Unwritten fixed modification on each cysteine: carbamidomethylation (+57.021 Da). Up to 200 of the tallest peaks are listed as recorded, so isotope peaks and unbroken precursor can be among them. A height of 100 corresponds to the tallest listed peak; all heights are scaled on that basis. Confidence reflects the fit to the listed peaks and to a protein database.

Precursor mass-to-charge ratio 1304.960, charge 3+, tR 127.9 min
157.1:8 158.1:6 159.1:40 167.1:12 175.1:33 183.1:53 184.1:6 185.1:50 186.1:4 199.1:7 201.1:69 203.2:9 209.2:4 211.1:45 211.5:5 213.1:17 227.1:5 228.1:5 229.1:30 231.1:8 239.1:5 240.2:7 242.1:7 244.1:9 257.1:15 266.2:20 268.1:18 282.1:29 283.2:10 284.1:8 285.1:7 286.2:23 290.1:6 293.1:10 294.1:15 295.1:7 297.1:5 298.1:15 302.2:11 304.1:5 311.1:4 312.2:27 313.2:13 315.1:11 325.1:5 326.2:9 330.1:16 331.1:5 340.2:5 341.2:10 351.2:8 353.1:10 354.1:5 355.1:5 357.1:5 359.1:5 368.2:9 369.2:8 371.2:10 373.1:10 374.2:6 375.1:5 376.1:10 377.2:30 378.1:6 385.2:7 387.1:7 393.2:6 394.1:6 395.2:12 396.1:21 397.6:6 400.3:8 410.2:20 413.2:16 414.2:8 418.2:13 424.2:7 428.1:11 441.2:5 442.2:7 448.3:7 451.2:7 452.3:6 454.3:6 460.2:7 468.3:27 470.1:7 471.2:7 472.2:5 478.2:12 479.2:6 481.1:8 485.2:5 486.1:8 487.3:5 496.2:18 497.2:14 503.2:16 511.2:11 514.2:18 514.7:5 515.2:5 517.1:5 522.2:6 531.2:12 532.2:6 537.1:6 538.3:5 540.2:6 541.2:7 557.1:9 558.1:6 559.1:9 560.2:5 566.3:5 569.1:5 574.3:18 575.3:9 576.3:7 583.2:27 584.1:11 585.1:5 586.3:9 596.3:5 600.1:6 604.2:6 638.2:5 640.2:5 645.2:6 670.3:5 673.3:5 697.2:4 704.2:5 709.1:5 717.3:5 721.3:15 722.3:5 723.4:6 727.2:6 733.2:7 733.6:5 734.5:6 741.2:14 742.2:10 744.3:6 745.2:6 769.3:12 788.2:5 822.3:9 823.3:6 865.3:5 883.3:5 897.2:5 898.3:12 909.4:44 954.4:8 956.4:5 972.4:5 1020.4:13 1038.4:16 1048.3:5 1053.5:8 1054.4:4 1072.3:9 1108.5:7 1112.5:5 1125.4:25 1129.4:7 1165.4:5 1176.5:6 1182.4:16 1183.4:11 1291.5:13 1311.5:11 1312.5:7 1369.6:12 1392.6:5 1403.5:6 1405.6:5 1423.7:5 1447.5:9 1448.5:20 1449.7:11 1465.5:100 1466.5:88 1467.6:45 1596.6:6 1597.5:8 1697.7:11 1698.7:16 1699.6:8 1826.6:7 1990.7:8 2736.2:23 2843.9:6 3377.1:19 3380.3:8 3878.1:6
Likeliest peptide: EVTTTPLAADDWKGVEPIYETMPGWSESTFGVKDR - 90%
Mods: none
Molecular formula: C175H262N42O58S
Theoretical neutral mass: 3911.8564 Da
Intensity explained: 35%
Backbone bonds with an ion: 17 of 34
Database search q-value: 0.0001
Neutral mass: 3911.858 Da
Residues the ladder does not order: E1-V2, T4-P6, L7-Y19, T21-M22, P23-G24
Annotated peaks: 157.1 -> y1-H2O; 159.1 -> W immonium; 175.1 -> y1; 201.1 -> a2; 211.1 -> b2-H2O; 229.1 -> b2; 290.1 -> y2; 302.2 -> a3; 312.2 -> b3-H2O; 315.1 -> b6²⁺; 330.1 -> b3; 400.3 -> y3-H2O; 413.2 -> b4-H2O; 418.2 -> y3; 514.2 -> b5-H2O; 517.1 -> y4; 557.1 -> y5-NH3; 574.3 -> y5; 575.3 -> y5 M+1; 704.2 -> y6-NH3; 721.3 -> y6; 722.3 -> y6 M+1; 822.3 -> y7; 823.3 -> y7 M+1; 909.4 -> y8; 1020.4 -> y9-H2O; 1038.4 -> y9; 1125.4 -> y10; 1311.5 -> y11; 1312.5 -> y11 M+1; 1447.5 -> y13-H2O; 1448.5 -> y13-NH3 or y25-H2O²⁺; 1465.5 -> y13; 1466.5 -> y13 M+1; 1697.7 -> y15; 1698.7 -> b31²⁺; 1826.6 -> y16

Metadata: Sampled organism(s): Escherichia coli. Recorded for this sample: material: cells. Digestion protease: trypsin. The data come from Orbitrap Fusion Lumos. Fragment m/z values are accurate only to about 0.5.